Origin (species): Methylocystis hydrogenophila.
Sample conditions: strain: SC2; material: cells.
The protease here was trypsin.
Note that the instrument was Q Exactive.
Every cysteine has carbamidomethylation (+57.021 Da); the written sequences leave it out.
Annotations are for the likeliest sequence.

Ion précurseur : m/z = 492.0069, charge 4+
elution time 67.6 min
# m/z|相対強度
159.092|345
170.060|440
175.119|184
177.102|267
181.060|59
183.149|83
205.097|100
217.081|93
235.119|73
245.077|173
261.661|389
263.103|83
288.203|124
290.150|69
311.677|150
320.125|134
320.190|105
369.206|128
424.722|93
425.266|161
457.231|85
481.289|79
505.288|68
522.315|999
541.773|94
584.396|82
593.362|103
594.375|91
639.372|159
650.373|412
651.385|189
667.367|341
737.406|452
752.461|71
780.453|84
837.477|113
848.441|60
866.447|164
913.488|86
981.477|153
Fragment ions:
mz,ion
175.119,y1+
288.203,y2+
425.266,y3+
522.315,y4+
261.661,y4++
650.373,y6+
737.406,y7+
369.206,y7++
866.447,y8+
981.477,y9+
457.231,b3+
667.367,b5+
780.453,b6+
837.477,b7+
505.288,y4-NH3+
848.441,y8-H2O+
424.722,y8-H2O++
541.773,b9-NH3++
639.372,a5+
752.461,a6+
177.102,int(GF-CO)
205.097,int(GF)
217.081,int(ES)
235.119,int(PH)
245.077,int(DE)
263.103,int(FD)
320.125,int(GFD)
481.289,int(NRPL)
159.092,imm. W
Matches:
* WNRPLIGFDESGAPHLR (confidence 0.99)
Elemental formula: C89H133N27O24; Calculated monoisotopic mass: 1964.0017 Da; Intensity explained: 80%; Backbone bonds with an ion: 12 of 16